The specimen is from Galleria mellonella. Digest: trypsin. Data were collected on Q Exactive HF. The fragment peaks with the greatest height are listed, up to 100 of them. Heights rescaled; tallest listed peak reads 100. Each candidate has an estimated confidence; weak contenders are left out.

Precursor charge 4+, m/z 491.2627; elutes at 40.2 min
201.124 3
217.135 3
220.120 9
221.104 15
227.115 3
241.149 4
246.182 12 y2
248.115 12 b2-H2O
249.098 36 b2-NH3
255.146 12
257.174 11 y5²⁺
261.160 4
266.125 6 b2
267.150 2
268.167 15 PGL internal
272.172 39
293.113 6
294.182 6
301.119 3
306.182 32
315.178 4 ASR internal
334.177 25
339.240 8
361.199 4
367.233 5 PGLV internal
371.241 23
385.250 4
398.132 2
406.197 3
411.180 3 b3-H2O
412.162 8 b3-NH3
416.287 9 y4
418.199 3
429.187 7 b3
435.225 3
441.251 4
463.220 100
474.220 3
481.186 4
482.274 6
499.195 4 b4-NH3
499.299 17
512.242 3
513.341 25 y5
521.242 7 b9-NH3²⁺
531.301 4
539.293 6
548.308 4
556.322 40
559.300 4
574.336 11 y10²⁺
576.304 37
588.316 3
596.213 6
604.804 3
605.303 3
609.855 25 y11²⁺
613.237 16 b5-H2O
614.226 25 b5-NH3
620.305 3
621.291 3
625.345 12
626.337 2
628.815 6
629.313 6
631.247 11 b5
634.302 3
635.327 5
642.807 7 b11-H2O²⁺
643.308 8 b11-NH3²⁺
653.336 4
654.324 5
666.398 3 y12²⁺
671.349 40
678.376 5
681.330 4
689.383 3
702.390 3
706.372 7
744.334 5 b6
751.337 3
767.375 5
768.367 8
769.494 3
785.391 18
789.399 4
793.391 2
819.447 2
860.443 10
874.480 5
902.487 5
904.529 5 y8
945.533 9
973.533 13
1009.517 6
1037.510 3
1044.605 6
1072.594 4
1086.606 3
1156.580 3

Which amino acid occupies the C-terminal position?
It is lysine (K).

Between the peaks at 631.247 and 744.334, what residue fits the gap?
The spacing of 113.087 matches leucine or isoleucine (L/I), whose residue mass is 113.084.

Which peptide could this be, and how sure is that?
QHYSDLASRPFFPGLVK (confidence 0.99)

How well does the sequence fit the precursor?
The deviation from the calculated m/z of 491.2613 is +2.9 ppm.

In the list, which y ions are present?
y2, y4, y5, y8, y10, y11 and y12.